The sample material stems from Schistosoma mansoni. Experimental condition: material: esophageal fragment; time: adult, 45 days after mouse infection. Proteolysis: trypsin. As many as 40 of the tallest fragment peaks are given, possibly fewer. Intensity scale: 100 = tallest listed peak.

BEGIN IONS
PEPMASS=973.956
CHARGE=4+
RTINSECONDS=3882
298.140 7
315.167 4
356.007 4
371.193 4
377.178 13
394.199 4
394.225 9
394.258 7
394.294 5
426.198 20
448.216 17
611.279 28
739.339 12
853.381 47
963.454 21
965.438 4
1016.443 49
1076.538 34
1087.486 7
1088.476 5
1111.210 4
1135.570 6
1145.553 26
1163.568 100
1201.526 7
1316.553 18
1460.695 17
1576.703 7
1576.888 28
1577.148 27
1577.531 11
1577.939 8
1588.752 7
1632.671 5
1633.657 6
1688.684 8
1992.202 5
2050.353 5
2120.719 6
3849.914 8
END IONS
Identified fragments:
y3: 377.178
y4: 448.216
y5: 611.279
y6: 739.339
y7: 853.381
y8: 1016.443
y9: 1087.486
y10: 1201.526
y11: 1316.553
y14: 1688.684
b8: 963.454
b9: 1076.538
b10: 1163.568
b13: 1460.695
b14: 1588.752
b10-18: 1145.553
a10: 1135.570
int. PAE: 298.140
int. EQI: 371.193
int. PAEQ: 426.198
Candidate: AYTINREDLSPAEQIIFDKGWEDNAYNQYASDR
How sure: 0.90
Could also be: none
PTMs: none; Calculated mass: 3891.7976 Da; Matched intensity: 73%; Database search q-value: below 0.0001; Protein: Polypeptide N-acetylgalactosaminyltransferase (A0A3Q0KBU6); Position in protein: 193-225